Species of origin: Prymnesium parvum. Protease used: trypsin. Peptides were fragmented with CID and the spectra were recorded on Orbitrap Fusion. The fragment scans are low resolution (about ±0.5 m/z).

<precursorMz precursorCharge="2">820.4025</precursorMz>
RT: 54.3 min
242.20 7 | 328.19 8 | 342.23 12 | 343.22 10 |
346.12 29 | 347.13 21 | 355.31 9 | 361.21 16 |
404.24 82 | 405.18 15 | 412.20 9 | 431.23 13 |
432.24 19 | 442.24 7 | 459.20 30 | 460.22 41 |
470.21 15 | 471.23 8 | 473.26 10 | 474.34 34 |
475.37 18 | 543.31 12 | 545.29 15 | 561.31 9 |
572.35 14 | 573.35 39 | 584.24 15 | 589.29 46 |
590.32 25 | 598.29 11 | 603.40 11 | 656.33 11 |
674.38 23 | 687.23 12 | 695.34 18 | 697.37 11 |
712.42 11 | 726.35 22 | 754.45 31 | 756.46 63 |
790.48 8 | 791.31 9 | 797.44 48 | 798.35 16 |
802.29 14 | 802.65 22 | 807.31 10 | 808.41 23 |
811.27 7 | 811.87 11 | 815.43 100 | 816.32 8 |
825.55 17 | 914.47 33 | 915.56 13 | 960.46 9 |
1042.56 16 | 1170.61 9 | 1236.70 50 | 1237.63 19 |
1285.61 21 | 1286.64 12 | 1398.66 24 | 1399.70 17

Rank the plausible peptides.
IQIDQQVPEGQPC(+57.02)K
Conf.: 0.99

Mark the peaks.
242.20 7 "b2" | 328.19 8 "unknown" | 342.23 12 "unknown" | 343.22 10 "unknown" |
346.12 29 "unknown" | 347.13 21 "unknown" | 355.31 9 "b3" | 361.21 16 "unknown" |
404.24 82 "y3" | 405.18 15 "y3 13C" | 412.20 9 "unknown" | 431.23 13 "unknown" |
432.24 19 "unknown" | 442.24 7 "a4" | 459.20 30 "unknown" | 460.22 41 "unknown" |
470.21 15 "b4" | 471.23 8 "unknown" | 473.26 10 "unknown" | 474.34 34 "unknown" |
475.37 18 "unknown" | 543.31 12 "unknown" | 545.29 15 "unknown" | 561.31 9 "unknown" |
572.35 14 "y5-NH3" | 573.35 39 "unknown" | 584.24 15 "unknown" | 589.29 46 "y5" |
590.32 25 "unknown" | 598.29 11 "b5" | 603.40 11 "unknown" | 656.33 11 "unknown" |
674.38 23 "unknown" | 687.23 12 "unknown" | 695.34 18 "unknown" | 697.37 11 "unknown" |
712.42 11 "unknown" | 726.35 22 "b6" | 754.45 31 "unknown" | 756.46 63 "unknown" |
790.48 8 "unknown" | 791.31 9 "unknown" | 797.44 48 "unknown" | 798.35 16 "unknown" |
802.29 14 "unknown" | 802.65 22 "unknown" | 807.31 10 "unknown" | 808.41 23 "b7-NH3" |
811.27 7 "p-H2O 2+" | 811.87 11 "unknown" | 815.43 100 "y7" | 816.32 8 "y7 13C" |
825.55 17 "b7" | 914.47 33 "y8" | 915.56 13 "y8 13C" | 960.46 9 "unknown" |
1042.56 16 "y9" | 1170.61 9 "y10" | 1236.70 50 "b11" | 1237.63 19 "b11 13C" |
1285.61 21 "y11" | 1286.64 12 "y11 13C" | 1398.66 24 "y12" | 1399.70 17 "y12 13C"